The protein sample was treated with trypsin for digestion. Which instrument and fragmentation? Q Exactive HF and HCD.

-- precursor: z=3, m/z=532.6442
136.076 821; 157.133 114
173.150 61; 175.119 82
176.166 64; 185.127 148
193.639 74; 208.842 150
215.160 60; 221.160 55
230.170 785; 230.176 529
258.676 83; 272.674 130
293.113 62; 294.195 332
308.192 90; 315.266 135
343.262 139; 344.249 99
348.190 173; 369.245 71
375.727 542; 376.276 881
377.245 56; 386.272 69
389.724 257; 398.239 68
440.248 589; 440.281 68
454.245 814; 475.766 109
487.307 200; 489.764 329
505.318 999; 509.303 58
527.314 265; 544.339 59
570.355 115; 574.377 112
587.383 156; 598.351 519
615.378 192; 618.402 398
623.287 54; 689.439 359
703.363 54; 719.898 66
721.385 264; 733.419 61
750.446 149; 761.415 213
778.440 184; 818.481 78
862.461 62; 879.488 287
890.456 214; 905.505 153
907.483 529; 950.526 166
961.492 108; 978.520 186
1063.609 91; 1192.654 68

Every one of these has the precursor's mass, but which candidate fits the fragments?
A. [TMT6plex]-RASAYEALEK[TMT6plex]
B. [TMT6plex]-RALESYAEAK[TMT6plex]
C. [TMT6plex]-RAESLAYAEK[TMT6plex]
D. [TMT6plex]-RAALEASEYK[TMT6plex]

Option A. In terms of matched b and y ions, the counts are 17 for A, 3 for B, 4 for C and 3 for D.

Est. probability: 99%
Fragment annotation: [(376.28, "y1"), (505.32, "y2"), (618.40, "y3"), (689.44, "y4"), (818.48, "y5"), (386.27, "b1"), (193.64, "b1++"), (544.34, "b3"), (272.67, "b3++"), (615.38, "b4"), (308.19, "b4++"), (778.44, "b5"), (389.72, "b5++"), (907.48, "b6"), (454.25, "b6++"), (978.52, "b7"), (489.76, "b7++"), (487.31, "y2-H2O"), (440.28, "b2-NH3"), (527.31, "b3-NH3"), (598.35, "b4-NH3"), (761.42, "b5-NH3"), (890.46, "b6-NH3"), (961.49, "b7-NH3"), (587.38, "a4"), (750.45, "a5"), (879.49, "a6"), (950.53, "a7"), (157.13, "internal-AL-CO"), (185.13, "internal-AL"), (293.11, "internal-YE"), (136.08, "immonium Y"), (230.17, "whole tag")]